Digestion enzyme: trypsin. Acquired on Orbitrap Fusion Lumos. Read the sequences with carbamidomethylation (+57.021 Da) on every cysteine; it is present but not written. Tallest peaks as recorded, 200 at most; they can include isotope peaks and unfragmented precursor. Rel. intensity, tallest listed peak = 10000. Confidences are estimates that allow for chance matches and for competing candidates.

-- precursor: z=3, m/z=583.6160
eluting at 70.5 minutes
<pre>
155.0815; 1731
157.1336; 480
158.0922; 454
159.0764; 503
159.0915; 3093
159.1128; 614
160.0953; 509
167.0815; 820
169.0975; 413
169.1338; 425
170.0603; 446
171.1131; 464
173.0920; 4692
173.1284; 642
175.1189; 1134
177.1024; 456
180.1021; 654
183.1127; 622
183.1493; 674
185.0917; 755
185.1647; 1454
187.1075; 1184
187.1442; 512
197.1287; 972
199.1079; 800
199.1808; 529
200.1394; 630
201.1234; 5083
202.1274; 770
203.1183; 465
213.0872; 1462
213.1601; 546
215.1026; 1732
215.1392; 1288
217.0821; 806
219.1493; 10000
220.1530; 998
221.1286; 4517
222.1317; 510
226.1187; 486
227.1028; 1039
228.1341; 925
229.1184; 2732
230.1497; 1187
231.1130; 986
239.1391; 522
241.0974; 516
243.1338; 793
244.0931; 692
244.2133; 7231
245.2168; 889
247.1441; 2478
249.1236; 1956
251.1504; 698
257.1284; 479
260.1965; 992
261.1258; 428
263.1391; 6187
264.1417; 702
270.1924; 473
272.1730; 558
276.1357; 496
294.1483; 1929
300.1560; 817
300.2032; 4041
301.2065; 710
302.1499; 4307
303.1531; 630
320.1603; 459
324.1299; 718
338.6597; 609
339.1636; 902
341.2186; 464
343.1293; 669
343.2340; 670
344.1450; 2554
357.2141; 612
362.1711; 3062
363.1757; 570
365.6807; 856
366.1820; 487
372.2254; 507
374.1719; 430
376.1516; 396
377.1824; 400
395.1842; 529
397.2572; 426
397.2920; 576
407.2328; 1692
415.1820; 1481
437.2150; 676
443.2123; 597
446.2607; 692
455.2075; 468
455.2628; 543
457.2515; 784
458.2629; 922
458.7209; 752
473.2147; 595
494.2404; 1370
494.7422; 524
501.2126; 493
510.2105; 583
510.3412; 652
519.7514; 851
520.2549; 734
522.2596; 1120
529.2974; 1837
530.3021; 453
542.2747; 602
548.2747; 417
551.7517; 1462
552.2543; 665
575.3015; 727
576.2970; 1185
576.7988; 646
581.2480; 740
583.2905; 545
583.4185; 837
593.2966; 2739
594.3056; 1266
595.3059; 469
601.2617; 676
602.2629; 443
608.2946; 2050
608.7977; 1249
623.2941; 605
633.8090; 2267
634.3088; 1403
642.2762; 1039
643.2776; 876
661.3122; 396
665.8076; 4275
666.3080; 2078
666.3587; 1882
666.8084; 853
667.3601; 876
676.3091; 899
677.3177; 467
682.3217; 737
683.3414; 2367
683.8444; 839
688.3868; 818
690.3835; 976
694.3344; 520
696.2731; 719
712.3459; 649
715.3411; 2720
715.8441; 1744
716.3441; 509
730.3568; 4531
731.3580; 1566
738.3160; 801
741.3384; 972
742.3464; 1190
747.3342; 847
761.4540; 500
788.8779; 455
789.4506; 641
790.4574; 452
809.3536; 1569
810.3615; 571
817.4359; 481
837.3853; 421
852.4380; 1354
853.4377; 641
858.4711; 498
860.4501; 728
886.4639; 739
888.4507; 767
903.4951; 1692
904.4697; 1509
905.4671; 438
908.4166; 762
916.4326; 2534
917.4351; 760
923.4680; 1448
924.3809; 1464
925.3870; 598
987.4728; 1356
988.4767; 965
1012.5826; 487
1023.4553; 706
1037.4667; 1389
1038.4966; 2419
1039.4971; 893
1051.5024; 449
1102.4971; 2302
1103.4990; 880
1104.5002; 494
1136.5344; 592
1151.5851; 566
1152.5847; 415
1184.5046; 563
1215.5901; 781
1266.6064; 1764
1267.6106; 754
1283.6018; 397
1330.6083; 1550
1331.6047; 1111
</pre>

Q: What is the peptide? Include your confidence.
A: ATFVDLDAWHADLM[+15.9949]K
Confidence: 99%

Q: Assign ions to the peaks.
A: 155.08 (b2-H2O+), 159.09 (imm. W), 160.10 (imm. W 13C), 173.09 (b2+), 230.15 (y2-CH4SO+), 276.14 (y2-H2O+), 294.15 (y2+), 300.16 (int LDA), 302.15 (b3-H2O+), 303.15 (b3-H2O+ 13C), 320.16 (b3+), 324.13 (int HAD), 343.23 (y3-CH4SO+), 344.15 (int DLD), 362.17 (int FVD), 363.18 (int FVD 13C), 365.68 (y6++), 366.18 (y6++ 13C), 376.15 (int DLM[+15.9949]), 395.18 (int AWH), 407.23 (y3+), 415.18 (int DLDA), 437.22 (int HADL), 443.21 (int VDLD), 458.26 (y4-CH4SO+), 458.72 (y7++), 494.24 (y8++), 494.74 (y8++ 13C), 510.21 (int DAWH), 519.75 (y9-CH4SO++), 520.25 (y9-CH4SO++ 13C), 522.26 (y4+), 529.30 (y5-CH4SO+), 530.30 (y5-CH4SO+ 13C), 551.75 (y9++), 552.25 (y9++ 13C), 576.30 (y10-CH4SO++), 576.80 (y10-CH4SO++ 13C), 593.30 (y5+), 594.31 (y5+ 13C), 595.31 (y5+ 13C2), 608.29 (y10++), 608.80 (y10++ 13C), 633.81 (y11-CH4SO++), 634.31 (y11-CH4SO++ 13C), 665.81 (y11++), 666.31 (y11++ 13C), 666.36 (y6-CH4SO+), 666.81 (y11++ 13C2), 667.36 (y6-CH4SO+ 13C), 683.34 (y12-CH4SO++), 683.84 (y12-CH4SO++ 13C), 712.35 (y6-H2O+), 715.34 (y12++), 715.84 (y12++ 13C), 716.34 (y12++ 13C2), 730.36 (y6+), 731.36 (y6+ 13C), 788.88 (y13++), 852.44 (y7-CH4SO+), 853.44 (y7-CH4SO+ 13C), 916.43 (y7+), 917.44 (y7+ 13C), 923.47 (y8-CH4SO+), 987.47 (y8+), 988.48 (y8+ 13C), 1038.50 (y9-CH4SO+), 1039.50 (y9-CH4SO+ 13C), 1102.50 (y9+), 1103.50 (y9+ 13C), 1104.50 (y9+ 13C2), 1151.59 (y10-CH4SO+), 1152.58 (y10-CH4SO+ 13C), 1215.59 (y10+), 1266.61 (y11-CH4SO+), 1267.61 (y11-CH4SO+ 13C), 1330.61 (y11+), 1331.60 (y11+ 13C)

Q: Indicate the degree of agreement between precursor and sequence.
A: Taking 583.6153 as the calculated m/z, the error equals +1.3 ppm.

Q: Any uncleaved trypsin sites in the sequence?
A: No missed cleavages.

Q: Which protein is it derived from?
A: Rab family GTPase (EHI_117960, A0A8U0WP66), residues 87 to 101.